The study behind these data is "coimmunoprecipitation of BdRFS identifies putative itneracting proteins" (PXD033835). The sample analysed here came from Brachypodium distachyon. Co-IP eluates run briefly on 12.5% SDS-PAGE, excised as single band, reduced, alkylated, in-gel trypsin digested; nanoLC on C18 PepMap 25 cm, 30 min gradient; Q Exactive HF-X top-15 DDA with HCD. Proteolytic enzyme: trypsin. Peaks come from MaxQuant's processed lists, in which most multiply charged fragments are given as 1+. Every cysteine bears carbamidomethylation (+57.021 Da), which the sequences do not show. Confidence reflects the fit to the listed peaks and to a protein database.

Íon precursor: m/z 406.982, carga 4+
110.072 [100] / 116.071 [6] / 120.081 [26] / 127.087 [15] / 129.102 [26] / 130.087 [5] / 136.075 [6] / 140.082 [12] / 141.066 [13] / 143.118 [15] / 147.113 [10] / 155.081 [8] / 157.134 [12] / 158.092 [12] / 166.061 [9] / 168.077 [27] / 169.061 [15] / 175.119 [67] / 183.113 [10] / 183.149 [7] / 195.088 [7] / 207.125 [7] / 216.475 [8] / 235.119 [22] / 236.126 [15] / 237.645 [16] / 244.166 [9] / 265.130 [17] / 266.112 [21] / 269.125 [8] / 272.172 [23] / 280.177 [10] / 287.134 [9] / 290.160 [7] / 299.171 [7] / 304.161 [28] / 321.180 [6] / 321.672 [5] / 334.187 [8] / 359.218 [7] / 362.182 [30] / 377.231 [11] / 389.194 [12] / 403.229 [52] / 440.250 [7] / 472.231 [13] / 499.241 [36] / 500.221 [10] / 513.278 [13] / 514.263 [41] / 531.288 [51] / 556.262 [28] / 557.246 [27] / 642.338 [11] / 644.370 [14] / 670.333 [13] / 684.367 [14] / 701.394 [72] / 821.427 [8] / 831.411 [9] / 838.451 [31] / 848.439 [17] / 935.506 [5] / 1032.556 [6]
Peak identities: 147.113 = y1 +K, 244.166 = y2 +P, 440.250 = b4, 129.102 = y1-H2O, 130.087 = y1-NH3, 120.081 = immonium F
Interpretation: KPDVFEPLKAGQAPK
Estimated probability: 60%
Close rivals: other (confidence 40%)
Measured neutral mass: 1623.899 Da